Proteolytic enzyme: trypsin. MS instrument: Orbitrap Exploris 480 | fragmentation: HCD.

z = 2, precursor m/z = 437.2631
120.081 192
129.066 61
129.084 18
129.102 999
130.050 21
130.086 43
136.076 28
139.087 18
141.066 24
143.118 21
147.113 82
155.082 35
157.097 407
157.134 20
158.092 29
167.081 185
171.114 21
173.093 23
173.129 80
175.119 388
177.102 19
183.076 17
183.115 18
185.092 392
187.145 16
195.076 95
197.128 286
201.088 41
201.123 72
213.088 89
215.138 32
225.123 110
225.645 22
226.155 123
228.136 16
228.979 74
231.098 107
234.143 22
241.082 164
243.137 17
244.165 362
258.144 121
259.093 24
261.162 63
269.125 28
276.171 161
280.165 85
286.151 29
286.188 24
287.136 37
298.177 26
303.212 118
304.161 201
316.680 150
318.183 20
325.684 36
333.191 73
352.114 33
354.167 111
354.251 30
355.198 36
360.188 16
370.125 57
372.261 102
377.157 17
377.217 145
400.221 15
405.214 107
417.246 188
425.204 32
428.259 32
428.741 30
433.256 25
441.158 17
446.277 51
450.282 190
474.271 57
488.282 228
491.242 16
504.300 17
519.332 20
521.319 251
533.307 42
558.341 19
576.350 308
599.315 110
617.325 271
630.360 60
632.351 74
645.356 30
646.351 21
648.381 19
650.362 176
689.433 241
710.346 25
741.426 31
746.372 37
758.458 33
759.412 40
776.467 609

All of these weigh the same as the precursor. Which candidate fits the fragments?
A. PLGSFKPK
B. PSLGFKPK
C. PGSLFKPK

B

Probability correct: 0.99
Fragment ions: y1 +K = 147.113, y2 +P = 244.165, y3 +K = 372.261, y4 +F = 519.332, y5 +G = 576.350, y6 +L = 689.433, y7 +S = 776.467, b2 +PS = 185.092, b3 +L = 298.177, b4 +G = 355.198, b6 +FK = 630.360, y1-H2O = 129.102, y1-NH3 = 130.086, y2-H2O = 226.155, y3-H2O = 354.251, y7-H2O = 758.458, b2-H2O = 167.081, b3-H2O = 280.165, a2 = 157.097, precursor-H2O(2+) = 428.259, internal SLG = 258.144, internal LGF = 318.183, internal GFK = 333.191, internal SLGF = 405.214, internal LGFK = 446.277, F immonium = 120.081